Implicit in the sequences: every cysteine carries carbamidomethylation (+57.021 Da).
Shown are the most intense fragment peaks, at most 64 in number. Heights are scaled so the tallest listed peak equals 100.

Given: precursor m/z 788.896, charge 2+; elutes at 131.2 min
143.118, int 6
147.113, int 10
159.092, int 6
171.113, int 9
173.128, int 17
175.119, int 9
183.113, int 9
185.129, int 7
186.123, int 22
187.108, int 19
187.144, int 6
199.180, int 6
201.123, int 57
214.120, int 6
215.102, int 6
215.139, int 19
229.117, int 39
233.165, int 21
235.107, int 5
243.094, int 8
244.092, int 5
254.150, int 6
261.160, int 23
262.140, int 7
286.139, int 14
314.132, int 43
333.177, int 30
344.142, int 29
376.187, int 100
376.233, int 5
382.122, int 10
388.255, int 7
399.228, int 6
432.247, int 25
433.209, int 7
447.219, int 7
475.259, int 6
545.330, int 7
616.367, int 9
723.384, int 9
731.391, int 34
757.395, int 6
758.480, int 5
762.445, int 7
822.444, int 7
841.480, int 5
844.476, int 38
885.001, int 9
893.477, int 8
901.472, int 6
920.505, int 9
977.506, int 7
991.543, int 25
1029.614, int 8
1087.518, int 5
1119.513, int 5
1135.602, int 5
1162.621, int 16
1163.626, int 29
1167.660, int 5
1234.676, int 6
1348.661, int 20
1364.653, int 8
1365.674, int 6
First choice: VEDAGNFLDALVADK - 0.99
Chemical formula: C69H109N17O25
Theoretical neutral mass: 1575.7781 Da
Share of listed intensity explained: 50%
Backbone bonds with an ion: 12 of 14
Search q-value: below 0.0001
Measured neutral mass: 1575.777 Da
Order not fixed by the main ion series: V1-E2, G5-N6
Assignments: 147.113 (y1), 201.123 (a2), 229.117 (b2), 244.092 (DAG internal), 262.140 (y2), 286.139 (VAD internal), 333.177 (y3), 344.142 (b3), 376.187 (FLD internal), 432.247 (y4), 545.330 (y5), 616.367 (y6), 731.391 (y7), 844.476 (y8), 991.543 (y9), 1162.621 (y11), 1348.661 (y13)

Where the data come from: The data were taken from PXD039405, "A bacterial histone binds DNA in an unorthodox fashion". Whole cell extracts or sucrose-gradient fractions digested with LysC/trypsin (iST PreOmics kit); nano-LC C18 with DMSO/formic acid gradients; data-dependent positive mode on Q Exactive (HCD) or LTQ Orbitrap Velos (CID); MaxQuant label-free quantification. Conditions of this sample: organism: Bdellovibrio bacteriovorus; material: cells; extract: whole cell extract; method: Q Exactive, HCD, 120 min gradient. The protein sample was treated with trypsin for digestion. Peptides were fragmented with HCD.